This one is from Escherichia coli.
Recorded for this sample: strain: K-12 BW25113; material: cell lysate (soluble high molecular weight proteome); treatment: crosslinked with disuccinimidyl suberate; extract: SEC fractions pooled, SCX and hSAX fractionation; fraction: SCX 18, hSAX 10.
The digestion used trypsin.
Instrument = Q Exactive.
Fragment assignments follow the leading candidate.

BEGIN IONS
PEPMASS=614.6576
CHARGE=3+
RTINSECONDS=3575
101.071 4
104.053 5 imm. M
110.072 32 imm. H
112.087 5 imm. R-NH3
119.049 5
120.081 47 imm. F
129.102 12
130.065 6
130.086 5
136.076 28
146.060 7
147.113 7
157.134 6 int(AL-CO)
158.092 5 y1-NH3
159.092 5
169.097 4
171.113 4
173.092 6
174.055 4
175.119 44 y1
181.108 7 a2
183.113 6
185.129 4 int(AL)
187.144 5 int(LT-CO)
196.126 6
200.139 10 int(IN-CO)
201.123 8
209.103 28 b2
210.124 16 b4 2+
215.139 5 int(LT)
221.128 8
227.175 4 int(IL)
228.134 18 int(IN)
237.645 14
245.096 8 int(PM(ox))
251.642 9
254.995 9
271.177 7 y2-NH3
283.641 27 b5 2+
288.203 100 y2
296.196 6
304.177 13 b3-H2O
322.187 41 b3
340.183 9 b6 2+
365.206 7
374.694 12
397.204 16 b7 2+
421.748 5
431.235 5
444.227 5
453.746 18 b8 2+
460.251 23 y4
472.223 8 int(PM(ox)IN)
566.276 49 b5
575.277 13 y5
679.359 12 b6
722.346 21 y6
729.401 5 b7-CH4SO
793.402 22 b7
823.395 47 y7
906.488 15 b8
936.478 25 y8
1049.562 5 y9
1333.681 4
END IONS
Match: HALPM(ox)INILTFDGDIR (very high)
Formula: C82H132N22O24S; Calculated mass: 1840.9506 Da; Matched intensity: 78%; Taxon: Escherichia coli; Order not fixed by the main ion series: H1-A2, G13-D14